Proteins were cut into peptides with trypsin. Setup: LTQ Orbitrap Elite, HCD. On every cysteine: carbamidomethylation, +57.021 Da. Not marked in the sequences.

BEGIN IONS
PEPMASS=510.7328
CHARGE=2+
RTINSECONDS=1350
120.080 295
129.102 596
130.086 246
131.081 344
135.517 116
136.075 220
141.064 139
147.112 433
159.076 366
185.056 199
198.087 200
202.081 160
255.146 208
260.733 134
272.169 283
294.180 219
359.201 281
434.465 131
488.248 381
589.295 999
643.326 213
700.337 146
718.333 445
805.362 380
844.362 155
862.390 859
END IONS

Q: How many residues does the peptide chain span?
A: Residue count: 10.

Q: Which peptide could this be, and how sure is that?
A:
1) GTGSETESPR [99%]

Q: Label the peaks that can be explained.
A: {"272.169": "y2", "359.201": "y3", "488.248": "y4", "589.295": "y5", "718.333": "y6", "805.362": "y7", "862.390": "y8", "159.076": "b2", "255.146": "y2-NH3", "700.337": "y6-H2O", "141.064": "b2-H2O", "198.087": "b3-H2O", "131.081": "a2"}

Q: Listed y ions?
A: y2, y3, y4, y5, y6, y7 and y8.

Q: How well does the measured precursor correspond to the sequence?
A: The calculated m/z comes out at 510.7333, for an error of -0.9 ppm.

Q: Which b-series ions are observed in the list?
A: b2.

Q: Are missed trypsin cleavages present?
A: Missed sites: 0.